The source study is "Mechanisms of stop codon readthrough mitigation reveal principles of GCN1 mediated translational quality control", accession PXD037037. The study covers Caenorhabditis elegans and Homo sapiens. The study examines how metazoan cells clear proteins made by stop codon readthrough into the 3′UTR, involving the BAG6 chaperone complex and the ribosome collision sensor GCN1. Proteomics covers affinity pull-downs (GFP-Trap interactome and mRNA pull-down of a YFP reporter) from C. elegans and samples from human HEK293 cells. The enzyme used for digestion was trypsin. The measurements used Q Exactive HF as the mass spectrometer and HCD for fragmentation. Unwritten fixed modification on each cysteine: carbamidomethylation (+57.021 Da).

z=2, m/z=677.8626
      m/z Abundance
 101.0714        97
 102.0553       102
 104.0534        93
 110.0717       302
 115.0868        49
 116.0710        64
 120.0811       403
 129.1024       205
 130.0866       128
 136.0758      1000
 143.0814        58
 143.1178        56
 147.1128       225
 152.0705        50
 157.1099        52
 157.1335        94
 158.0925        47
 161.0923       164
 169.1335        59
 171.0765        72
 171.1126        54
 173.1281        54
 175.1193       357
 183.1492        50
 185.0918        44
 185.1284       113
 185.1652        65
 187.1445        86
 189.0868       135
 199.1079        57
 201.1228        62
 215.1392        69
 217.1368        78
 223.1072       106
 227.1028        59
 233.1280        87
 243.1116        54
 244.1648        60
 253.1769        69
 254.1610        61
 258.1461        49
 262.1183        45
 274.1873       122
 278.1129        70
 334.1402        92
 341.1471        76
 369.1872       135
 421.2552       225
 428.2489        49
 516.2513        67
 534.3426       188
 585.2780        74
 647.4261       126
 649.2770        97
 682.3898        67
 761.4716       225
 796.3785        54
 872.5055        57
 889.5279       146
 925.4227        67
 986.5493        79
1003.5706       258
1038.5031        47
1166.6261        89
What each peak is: y1 = 175.1193 | y2 = 274.1873 | y3 = 421.2552 | y4 = 534.3426 | y5 = 647.4261 | y6 = 761.4716 | y7 = 889.5279 | y8 = 1003.5706 | y9 = 1166.6261 | b2 = 189.0868 | y1-H2O = 157.1099 | y1-NH3 = 158.0925 | y7-NH3 = 872.5055 | y8-NH3 = 986.5493 | b2-H2O = 171.0765 | b3-H2O = 334.1402 | a2 = 161.0923 | int NQ = 243.1116 | int YN = 278.1129 | immonium Q = 101.0714 | immonium F = 120.0811 | immonium Y = 136.0758
Hits:
* TSYNQNLLFVR (confidence 0.99)
Modifications: none | Theoretical neutral mass: 1353.7041 Da | Intensity explained: 54% | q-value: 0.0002 | Protein's organism: Caenorhabditis elegans | Measured neutral mass: 1353.711 Da | Residues whose order the peaks leave open: T1-S2